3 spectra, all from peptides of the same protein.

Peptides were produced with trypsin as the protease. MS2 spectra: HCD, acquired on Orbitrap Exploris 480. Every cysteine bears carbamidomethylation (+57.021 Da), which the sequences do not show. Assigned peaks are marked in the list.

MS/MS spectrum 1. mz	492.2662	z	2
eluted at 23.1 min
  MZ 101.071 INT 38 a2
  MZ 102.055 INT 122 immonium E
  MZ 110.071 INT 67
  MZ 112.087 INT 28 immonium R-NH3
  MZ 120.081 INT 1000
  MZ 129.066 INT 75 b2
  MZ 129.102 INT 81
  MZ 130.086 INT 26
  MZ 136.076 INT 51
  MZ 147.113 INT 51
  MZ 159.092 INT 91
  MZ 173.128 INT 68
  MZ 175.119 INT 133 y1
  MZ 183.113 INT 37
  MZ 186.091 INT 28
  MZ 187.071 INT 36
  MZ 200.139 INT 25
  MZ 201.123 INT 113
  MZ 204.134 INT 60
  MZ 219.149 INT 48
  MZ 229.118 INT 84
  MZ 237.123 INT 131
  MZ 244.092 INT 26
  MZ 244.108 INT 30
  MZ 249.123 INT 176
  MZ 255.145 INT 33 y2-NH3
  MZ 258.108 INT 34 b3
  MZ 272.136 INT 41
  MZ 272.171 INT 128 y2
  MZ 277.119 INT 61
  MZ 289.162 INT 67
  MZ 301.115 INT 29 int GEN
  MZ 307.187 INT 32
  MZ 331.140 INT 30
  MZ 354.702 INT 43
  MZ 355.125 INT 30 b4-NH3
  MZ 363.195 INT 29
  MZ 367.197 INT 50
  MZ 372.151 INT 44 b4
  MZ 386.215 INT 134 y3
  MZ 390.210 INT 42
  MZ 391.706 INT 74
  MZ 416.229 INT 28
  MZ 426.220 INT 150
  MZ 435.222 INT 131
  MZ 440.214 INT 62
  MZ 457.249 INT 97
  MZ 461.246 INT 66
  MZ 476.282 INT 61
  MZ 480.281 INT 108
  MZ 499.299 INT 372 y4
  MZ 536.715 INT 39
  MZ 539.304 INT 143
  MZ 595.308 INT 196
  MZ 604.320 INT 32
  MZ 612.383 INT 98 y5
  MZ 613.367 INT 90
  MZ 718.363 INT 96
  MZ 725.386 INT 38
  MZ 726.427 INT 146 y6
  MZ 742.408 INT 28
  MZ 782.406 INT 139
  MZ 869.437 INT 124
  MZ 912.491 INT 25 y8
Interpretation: AGENILNPR (0.99)
Apparently also in the isolation window: LSGWLHNR (2+, m/z 491.76): b2 201.123, y2 289.162, y3 426.220, y4 539.304, y5 725.386, y6 782.406, y7 869.437

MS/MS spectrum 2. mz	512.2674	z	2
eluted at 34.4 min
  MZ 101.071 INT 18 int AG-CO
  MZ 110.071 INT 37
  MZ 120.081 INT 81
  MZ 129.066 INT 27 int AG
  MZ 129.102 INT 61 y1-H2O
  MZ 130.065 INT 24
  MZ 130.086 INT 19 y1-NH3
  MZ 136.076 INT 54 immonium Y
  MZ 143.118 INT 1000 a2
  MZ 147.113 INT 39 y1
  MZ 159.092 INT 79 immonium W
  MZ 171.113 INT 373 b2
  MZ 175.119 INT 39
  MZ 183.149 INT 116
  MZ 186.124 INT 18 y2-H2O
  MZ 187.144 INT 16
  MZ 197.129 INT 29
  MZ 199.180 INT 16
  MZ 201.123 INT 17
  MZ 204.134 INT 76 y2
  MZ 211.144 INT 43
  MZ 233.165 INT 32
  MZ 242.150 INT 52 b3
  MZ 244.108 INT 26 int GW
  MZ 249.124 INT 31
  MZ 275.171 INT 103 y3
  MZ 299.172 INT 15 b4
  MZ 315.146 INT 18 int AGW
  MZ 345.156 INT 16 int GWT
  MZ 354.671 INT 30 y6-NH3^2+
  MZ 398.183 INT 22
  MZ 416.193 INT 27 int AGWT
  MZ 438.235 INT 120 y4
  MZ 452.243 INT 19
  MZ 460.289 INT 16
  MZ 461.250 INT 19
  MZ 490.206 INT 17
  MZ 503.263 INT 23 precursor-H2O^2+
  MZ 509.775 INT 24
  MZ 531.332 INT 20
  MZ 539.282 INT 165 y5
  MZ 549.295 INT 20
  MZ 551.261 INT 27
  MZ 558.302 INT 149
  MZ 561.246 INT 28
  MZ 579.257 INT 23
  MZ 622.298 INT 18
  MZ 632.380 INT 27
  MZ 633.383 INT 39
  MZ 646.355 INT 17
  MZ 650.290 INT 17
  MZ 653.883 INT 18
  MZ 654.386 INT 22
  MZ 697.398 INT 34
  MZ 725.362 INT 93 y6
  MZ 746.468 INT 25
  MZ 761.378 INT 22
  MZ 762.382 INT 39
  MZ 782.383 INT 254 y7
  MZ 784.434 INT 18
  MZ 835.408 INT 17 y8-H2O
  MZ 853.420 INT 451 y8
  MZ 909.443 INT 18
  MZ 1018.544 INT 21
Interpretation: GIAGWTYAGK (0.99)

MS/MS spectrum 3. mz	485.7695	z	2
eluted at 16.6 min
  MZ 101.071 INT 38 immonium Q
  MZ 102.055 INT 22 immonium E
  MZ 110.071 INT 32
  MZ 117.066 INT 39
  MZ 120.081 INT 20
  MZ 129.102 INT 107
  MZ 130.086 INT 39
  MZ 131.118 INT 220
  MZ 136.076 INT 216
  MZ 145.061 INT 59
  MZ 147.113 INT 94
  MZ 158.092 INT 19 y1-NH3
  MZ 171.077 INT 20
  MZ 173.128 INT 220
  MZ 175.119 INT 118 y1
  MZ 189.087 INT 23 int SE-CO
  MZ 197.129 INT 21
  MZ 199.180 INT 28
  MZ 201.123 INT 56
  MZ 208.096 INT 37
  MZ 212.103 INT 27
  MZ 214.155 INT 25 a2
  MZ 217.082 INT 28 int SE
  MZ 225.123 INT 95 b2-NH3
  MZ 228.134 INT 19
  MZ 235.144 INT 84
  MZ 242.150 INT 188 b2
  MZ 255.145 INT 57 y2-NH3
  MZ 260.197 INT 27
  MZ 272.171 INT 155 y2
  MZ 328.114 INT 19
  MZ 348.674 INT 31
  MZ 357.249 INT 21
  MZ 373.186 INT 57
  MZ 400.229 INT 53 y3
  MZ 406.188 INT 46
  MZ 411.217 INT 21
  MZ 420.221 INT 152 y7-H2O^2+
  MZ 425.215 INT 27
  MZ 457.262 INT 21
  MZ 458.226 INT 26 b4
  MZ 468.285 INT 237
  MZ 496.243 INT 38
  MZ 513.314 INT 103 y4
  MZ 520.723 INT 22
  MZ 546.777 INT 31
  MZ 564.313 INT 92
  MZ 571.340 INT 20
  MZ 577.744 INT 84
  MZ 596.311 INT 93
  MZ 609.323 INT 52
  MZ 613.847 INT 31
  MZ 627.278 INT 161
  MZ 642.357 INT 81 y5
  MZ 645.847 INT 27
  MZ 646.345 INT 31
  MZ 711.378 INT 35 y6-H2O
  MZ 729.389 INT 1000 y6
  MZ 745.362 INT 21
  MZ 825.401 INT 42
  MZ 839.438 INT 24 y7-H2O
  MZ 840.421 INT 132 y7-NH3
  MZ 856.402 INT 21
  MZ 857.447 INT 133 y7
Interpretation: IQSELQPR (0.99)

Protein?
Carbohydrate ABC transporter, N-acetylglucosamine/diacetylchitobiose-binding protein (ngcE, A0A126XXW1, Streptomyces albidoflavus).

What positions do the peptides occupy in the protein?
IQSELQPR (100-107), GIAGWTYAGK (218-227), AGENILNPR (413-421).

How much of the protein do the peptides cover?
27 of 475 residues covered (6%).